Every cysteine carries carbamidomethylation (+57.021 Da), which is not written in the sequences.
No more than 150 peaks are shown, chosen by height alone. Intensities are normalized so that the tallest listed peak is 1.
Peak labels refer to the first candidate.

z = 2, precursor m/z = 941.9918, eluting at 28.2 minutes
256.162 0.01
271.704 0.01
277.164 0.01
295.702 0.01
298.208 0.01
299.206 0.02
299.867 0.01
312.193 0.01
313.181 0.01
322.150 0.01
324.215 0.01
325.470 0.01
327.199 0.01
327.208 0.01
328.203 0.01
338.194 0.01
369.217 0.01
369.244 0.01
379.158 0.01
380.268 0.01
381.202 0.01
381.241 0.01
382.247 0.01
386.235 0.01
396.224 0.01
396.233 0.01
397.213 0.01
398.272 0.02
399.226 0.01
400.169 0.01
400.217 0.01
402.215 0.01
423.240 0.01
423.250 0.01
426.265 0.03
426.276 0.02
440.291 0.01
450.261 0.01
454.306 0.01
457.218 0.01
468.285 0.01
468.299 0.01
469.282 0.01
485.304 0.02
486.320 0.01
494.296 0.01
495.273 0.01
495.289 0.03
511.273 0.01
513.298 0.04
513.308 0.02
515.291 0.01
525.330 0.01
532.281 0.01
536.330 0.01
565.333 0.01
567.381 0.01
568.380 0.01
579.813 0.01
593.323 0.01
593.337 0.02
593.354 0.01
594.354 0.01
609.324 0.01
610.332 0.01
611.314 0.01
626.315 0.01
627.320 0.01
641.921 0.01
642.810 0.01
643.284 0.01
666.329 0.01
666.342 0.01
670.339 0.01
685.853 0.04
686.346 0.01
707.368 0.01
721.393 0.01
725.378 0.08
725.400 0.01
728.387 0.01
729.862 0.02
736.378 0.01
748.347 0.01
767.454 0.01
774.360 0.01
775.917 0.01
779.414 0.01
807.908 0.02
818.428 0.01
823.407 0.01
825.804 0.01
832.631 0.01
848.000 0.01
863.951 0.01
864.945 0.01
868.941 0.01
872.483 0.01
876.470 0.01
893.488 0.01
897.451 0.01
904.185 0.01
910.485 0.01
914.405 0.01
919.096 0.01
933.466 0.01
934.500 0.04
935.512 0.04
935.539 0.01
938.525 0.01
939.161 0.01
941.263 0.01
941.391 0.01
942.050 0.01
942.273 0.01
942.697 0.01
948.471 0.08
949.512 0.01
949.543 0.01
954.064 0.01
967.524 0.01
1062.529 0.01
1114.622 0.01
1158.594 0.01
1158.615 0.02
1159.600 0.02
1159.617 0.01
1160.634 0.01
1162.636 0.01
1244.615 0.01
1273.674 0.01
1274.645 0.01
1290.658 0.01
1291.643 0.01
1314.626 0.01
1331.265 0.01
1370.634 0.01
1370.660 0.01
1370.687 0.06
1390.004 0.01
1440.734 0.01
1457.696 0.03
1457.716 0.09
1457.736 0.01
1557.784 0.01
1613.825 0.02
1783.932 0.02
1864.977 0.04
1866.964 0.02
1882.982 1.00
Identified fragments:
423.240 y3
593.337 y5
948.471 y8
1158.615 y10
579.813 y10^2+
1370.687 y12
685.853 y12^2+
1457.736 y13
1613.825 y15
863.951 y16^2+
1783.932 y17
327.199 b4
426.276 b5
513.298 b6
725.378 b8
935.512 b10
1290.658 b13
495.289 b6-H2O
707.368 b8-H2O
299.206 a4
485.304 a6
1882.982 precursor
1159.617 y10 isotope
Top candidate: VGIGVSPDPLPEEGLFTR
Chance of being right: 99%
Chemical formula: C85H135N21O27 | Matched intensity: 60% | Backbone bonds with an ion: 10 of 17 | From protein: Aminopeptidase (B7Z12_05660, A0A258DAI8) | Location: 463-480 | Protein's organism: Caulobacter vibrioides | Observed mass: 1881.969 Da | Order not shown by the fragments: P7-D8, P9-L10, P11-E13, G14-L15, F16-R18

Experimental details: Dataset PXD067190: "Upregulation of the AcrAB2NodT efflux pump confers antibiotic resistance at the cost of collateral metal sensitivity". Taxon: Caulobacter vibrioides. The study asks what physiological cost comes from constitutive upregulation of the AcrAB2NodT efflux pump in a Caulobacter vibrioides tipR deletion mutant, which is sensitive to copper and other transition metals. Whole-cell proteomes of exponential-phase cultures, treated with copper for one hour, were analysed by LC-MS/MS. Recorded for this sample: material: whole cells (total protein fraction). Digested with trypsin. The instrument in this experiment was timsTOF Pro.